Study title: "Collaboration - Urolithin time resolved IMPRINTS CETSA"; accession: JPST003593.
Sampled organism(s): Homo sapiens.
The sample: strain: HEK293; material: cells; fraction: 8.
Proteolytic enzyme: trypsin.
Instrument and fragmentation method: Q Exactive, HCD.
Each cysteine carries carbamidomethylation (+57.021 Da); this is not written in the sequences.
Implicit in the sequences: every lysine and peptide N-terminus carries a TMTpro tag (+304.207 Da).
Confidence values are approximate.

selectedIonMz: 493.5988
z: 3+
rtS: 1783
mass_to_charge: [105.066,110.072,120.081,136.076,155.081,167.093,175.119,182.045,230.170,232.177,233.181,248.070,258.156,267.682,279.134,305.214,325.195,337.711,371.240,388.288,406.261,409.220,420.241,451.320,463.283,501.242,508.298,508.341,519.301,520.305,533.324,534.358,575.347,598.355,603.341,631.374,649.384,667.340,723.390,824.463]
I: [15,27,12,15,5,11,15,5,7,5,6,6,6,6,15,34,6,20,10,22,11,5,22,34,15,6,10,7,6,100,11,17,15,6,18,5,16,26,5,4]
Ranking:
1. TGGM[Oxidation]VDM[Oxidation]K, probability 99%
PTMs: oxidation on M4 and oxidation on M7
Theoretical neutral mass: 1477.7766 Da
Precursor mass error: -1.4 ppm
Matched intensity: 47%
Backbone bonds with an ion: 6 of 7
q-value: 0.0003
Protein: Splicing factor C9orf78 (C9orf78, Q9NZ63)
Species: Homo sapiens
Residues the ladder does not order: V5-D6
Assigned peaks:
cleaved tag 305.214
b1 406.261
y1 451.320
b2 463.283
b3 520.305
y2-CH4SO 534.358
y2 598.355
b4-CH4SO 603.341
y3-CH4SO 649.384
b4 667.340